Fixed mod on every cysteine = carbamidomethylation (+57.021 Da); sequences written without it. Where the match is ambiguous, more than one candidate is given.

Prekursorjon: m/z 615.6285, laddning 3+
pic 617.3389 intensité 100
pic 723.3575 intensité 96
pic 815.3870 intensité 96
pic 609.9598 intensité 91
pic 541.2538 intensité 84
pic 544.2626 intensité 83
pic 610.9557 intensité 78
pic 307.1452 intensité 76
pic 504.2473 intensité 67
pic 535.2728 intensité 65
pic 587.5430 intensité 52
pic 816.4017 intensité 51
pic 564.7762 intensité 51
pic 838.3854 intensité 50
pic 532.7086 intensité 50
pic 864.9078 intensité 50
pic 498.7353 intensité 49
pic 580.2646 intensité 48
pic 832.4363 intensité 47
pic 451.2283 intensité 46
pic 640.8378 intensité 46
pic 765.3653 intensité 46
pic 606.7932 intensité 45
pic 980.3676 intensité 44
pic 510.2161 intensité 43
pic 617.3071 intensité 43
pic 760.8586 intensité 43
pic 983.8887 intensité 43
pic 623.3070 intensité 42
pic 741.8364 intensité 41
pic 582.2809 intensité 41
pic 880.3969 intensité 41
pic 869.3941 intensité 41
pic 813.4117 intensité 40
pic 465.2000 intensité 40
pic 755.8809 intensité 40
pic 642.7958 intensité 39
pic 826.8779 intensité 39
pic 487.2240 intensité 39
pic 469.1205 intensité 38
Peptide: TNADHWIKDETVGACK
Confidence: good, 85%
Other possibilities: none found
Modified residues: only the fixed ones | Monoisotopic mass: 1843.8523 Da | Precursor mass error: +6.2 ppm | Intensity explained: 25% | Bond coverage: 4 of 15 | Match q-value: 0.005 | Precursor neutral mass: 1843.864 Da
Explained peaks:
mz,ion
307.1452,y2
504.2473,y9++
541.2538,b9++
609.9598,precursor-NH3+++
617.3071,y6-H2O
760.8586,b14-H2O++
815.3870,y14++
838.3854,b7

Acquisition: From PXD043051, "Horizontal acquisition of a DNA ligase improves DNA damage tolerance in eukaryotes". Sample organism: Adineta vaga. Recorded for this sample: material: whole animal soluble protein extract. Enzyme used for proteolysis: trypsin. Measurements were performed with timsTOF Pro as the instrument.